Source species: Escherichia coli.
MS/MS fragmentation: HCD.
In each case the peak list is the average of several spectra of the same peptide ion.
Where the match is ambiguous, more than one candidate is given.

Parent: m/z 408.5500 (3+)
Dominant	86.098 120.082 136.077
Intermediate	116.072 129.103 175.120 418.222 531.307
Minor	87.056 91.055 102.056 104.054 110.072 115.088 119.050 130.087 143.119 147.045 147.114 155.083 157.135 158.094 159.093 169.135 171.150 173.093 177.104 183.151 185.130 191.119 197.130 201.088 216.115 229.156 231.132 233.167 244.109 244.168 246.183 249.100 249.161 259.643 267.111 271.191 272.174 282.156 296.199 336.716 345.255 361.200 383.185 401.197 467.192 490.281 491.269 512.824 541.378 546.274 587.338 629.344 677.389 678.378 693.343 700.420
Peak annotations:
y1	175.12
y2	361.20
y3	418.22
y4	531.31
y5	678.38
b5	546.27
b6	693.34
y1-17	158.09
y3-17	401.20
b6-64	629.34
internal GW-28	216.12
internal GW	244.11
imm(L/I)	86.10
imm(N)	87.06
imm(M)	104.05
imm(F)	120.08
imm(W)	159.09
Call: M[+15.9949]KNVGFIGWR 99%
Molecular formula: C56H86N16O13S
Calculated mass: 1222.6281 Da
Explained intensity: 49%
Source protein: Aspartate-semialdehyde dehydrogenase (asd, P0A9Q9)
Position in protein: 1-10
Taxon: Escherichia coli